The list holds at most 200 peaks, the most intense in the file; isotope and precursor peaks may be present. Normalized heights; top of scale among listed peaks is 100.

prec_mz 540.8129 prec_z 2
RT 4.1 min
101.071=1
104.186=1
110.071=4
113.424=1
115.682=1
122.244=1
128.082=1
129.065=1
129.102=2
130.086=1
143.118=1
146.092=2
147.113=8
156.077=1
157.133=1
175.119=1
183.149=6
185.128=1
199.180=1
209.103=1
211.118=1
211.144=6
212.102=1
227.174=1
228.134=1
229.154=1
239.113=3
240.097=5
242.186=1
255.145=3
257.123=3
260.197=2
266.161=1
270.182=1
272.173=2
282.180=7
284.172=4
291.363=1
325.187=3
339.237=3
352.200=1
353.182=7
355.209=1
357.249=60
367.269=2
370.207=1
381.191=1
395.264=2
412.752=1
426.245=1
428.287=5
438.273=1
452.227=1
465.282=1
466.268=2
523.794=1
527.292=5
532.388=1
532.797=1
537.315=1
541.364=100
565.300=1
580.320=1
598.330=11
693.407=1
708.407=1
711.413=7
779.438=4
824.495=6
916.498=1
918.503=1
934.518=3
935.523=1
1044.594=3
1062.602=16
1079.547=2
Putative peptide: QQLLATAAHK
Match confidence: 99%
Other contenders: -
PTMs: none; Molecular formula: C47H81N15O14; Precursor mass error: +2.3 ppm; Intensity explained: 26%; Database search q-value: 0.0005; Neutral mass: 1079.611 Da; Stretches of unproven order: none
Peak identities: a1 = 101.071, imm(H) = 110.071, y1-H2O = 129.102, y1-NH3 = 130.086, y1 = 147.113, b2-H2O = 239.113, b2-NH3 = 240.097, y5-H2O^2 = 255.145, b2 = 257.123, y2-H2O = 266.161, y2 = 284.172, b3-H2O = 352.200, b3-NH3 = 353.182, y3 = 355.209, b3 = 370.207, y8^2 = 412.752, y4 = 426.245, b4-H2O = 465.282, b4-NH3 = 466.268, y5 = 527.292, y6-H2O = 580.320, y6 = 598.330, y7-H2O = 693.407, b7-H2O = 708.407, y7 = 711.413, b8-H2O = 779.438, y8 = 824.495, b9-H2O = 916.498

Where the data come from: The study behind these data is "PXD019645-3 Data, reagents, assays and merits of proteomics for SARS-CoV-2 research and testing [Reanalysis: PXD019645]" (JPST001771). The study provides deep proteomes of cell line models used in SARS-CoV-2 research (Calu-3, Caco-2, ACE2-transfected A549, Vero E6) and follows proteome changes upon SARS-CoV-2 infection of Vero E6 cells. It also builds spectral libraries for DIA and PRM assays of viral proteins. Enzyme used for proteolysis: trypsin. Spectra were acquired on Orbitrap Fusion Lumos.